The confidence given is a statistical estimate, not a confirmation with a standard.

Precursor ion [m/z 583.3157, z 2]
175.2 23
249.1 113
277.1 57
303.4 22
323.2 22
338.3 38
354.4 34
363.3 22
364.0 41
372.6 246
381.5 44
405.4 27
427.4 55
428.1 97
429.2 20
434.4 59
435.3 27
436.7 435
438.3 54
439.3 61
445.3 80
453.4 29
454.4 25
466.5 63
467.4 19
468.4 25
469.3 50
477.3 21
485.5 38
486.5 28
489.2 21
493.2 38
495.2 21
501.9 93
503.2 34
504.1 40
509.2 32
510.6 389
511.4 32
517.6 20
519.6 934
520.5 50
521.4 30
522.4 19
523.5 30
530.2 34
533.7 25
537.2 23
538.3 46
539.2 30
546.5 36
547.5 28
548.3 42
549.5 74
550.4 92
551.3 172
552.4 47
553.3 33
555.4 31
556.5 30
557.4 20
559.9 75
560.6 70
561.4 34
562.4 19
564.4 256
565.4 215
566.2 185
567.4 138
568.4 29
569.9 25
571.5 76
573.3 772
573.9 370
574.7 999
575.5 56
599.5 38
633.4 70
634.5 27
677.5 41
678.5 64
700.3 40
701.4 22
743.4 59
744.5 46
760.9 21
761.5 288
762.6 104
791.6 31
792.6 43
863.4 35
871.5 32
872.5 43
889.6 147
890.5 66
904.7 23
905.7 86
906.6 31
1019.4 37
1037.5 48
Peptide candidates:
  YIQH[Carbamidomethyl]TYRK [90%]
PTMs: carbamidomethylation on H4
Mass error: +11.0 ppm
Intensity explained: 32%
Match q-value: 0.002
Species: Mus musculus
Fragment assignments: 574.7 (p-18(2+)), 510.6 (b7(2+)), 761.5 (y5), 889.6 (y6), 567.4 (y4), 249.1 (a2), 762.6 (y5 M+1), 501.9 (y7(2+)), 550.4 (y4-17), 445.3 (y6(2+)), 549.5 (y4-18), 890.5 (y6 M+1), 466.5 (y3), 743.4 (y5-18), 599.5 (b4), 863.4 (b6), 871.5 (y6-18), 568.4 (y4 M+1), 405.4 (b3), 303.4 (y2), 467.4 (y3 M+1)

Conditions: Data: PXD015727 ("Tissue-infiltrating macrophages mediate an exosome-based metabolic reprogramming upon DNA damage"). Sample source (organism): Mus musculus. Sample conditions: run type: fraction series; material: bone marrow-derived macrophage conditioned medium; medium: serum-free medium; time: 24 hours culture; extract: SDS-PAGE gel slices, in-gel trypsin digest. Digestion protease: trypsin. Mass spectrometer: LTQ Orbitrap. The fragment scans are low resolution (about ±0.5 m/z).